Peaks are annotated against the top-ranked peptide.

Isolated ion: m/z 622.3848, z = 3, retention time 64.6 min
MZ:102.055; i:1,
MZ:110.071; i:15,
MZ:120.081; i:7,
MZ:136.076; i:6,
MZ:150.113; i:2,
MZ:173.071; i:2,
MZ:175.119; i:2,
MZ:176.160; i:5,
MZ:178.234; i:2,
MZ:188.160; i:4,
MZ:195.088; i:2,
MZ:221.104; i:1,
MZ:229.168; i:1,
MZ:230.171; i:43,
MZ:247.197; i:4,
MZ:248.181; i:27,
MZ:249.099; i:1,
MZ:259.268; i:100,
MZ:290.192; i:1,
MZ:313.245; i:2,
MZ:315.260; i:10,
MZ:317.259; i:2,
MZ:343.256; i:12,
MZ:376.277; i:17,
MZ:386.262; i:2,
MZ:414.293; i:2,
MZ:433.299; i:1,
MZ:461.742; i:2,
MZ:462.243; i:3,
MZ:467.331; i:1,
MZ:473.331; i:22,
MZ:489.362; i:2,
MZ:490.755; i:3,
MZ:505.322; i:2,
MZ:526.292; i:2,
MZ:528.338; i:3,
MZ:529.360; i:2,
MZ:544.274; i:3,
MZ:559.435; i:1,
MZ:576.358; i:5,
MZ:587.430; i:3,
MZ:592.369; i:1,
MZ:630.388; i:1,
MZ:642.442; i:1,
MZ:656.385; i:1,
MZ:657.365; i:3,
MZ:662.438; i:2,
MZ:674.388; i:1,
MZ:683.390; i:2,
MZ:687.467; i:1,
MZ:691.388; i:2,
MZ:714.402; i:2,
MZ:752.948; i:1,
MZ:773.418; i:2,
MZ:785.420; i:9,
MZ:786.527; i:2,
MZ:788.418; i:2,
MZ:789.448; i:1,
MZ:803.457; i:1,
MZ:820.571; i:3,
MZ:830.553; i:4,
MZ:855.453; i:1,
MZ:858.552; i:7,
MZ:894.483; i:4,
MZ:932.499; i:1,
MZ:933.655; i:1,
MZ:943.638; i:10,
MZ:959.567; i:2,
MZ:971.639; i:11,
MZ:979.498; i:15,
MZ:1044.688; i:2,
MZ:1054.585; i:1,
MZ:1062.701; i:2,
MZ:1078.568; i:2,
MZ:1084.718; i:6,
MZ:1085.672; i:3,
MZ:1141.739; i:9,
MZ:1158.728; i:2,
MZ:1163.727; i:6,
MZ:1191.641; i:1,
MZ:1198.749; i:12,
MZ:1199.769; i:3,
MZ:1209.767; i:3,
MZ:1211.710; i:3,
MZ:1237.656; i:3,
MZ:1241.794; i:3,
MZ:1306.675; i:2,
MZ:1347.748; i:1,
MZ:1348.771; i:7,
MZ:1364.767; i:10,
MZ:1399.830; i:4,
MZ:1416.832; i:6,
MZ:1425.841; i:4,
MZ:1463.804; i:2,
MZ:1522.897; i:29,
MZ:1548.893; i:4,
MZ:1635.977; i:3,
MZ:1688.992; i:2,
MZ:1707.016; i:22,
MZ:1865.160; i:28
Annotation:
- 376.277: y1
- 820.571: y3
- 933.655: y4
- 467.331: y4^2+
- 1062.701: y5
- 1209.767: y6
- 1425.841: y8
- 1522.897: y9
- 343.256: b1
- 656.385: b4
- 803.457: b5
- 932.499: b6
- 1044.688: y5-18
- 752.948: y9-18^2+
- 315.260: a1
- 102.055: immonium E
- 120.081: immonium F
- 230.171: cleaved tag
Top hit: (+229.16)-LPSEFELSK(+229.16)K(+229.16) (99%)
Chemical formula: C78[13C]12H148N15[15N]3O23; Calculated mass: 1864.1278 Da; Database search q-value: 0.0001; From protein: Uncharacterized HTH-type transcriptional regulator YmfC (ymfC, O31761); Residues: 33-42; Protein's organism: Bacillus subtilis

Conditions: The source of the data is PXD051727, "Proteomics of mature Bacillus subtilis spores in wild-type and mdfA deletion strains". The sample comes from Bacillus subtilis PY79. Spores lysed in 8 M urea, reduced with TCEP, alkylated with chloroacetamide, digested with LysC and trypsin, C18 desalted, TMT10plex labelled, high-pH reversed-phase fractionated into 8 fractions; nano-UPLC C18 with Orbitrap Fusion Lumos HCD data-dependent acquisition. Recorded for this sample: strain: PY79; material: mature spores; extract: high pH reversed-phase peptide fraction; fraction: 6. Proteins were digested with trypsin.